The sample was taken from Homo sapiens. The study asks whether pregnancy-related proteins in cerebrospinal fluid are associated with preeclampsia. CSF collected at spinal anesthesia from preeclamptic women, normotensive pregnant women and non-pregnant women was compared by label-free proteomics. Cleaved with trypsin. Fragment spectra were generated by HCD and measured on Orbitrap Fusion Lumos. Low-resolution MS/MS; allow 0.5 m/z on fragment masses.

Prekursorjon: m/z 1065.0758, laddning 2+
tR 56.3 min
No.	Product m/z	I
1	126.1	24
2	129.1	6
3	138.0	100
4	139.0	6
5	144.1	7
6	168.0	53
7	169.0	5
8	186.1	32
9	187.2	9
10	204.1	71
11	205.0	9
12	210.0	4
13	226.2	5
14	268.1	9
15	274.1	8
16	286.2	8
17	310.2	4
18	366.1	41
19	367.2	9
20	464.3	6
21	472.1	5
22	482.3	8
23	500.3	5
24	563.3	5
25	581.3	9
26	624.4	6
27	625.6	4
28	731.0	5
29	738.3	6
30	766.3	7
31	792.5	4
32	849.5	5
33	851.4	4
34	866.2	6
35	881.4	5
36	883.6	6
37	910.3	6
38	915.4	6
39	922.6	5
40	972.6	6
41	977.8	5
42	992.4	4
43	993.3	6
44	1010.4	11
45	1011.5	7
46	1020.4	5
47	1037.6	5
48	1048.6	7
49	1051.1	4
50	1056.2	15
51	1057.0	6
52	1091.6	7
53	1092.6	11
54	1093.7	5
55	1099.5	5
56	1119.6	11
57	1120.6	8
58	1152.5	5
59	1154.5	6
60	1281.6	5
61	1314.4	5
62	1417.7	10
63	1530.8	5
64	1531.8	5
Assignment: VSVLTVLHQDWLNGKEYK
Assignment confidence: confident
Modified residues: none
Molecular formula: C98H153N25O28
Precursor error: +2.5 ppm
Share of listed intensity explained: 22%
Cleavages seen: 12 of 17
Observed mass: 2128.137 Da
Cleavage: one end was not made by the enzyme
Residues the ladder does not order: V1-V3, G14-E16, Y17-K18
Peak labels: 1056.2 = p-H2O²⁺, 1092.6 = b10, 1417.7 = y11, 581.3 = b6-H2O, 268.1 = b3-H2O, 482.3 = b5-H2O, 286.2 = b3, 866.2 = y14²⁺, 129.1 = y1-H2O, 738.3 = y6, 624.4 = y5, 1037.6 = y8, 1152.5 = y9, 1530.8 = y12, 1093.7 = b10 M+1, 500.3 = b5, 1531.8 = y12 M+1, 977.8 = b9, 922.6 = y15²⁺, 849.5 = b8, 1020.4 = y8-NH3, 310.2 = y2, 851.4 = y7